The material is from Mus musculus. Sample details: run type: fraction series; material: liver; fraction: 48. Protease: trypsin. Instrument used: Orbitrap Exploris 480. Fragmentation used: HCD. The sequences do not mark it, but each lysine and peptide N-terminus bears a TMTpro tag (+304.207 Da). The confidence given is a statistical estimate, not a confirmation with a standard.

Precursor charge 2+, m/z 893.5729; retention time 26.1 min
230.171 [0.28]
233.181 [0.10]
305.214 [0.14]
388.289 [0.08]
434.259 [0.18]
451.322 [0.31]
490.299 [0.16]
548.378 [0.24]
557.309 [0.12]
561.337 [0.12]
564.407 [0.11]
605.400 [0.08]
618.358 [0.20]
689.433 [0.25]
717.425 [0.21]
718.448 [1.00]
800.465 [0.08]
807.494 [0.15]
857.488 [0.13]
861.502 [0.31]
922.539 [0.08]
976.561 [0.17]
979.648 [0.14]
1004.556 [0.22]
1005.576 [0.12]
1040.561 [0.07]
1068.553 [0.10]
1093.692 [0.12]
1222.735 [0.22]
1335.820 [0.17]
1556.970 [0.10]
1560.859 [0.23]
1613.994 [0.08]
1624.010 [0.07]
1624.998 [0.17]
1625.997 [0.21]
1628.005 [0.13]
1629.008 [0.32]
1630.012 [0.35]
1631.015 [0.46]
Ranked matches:
1. ELKNEIK - almost certain, 99%
Modifications: only the fixed ones; Elemental formula: C62[13C]21H143N13[15N]6O22; Calculated monoisotopic mass: 1785.1182 Da; Bonds covered: 5 of 6; Protein's organism: Mus musculus
Labelled peaks: intact tag = 305.214 | b1 = 434.259 | y1 = 451.322 | y2 = 564.407 | y4 = 807.494 | b3 = 979.648 | b4 = 1093.692 | b5 = 1222.735 | b6 = 1335.820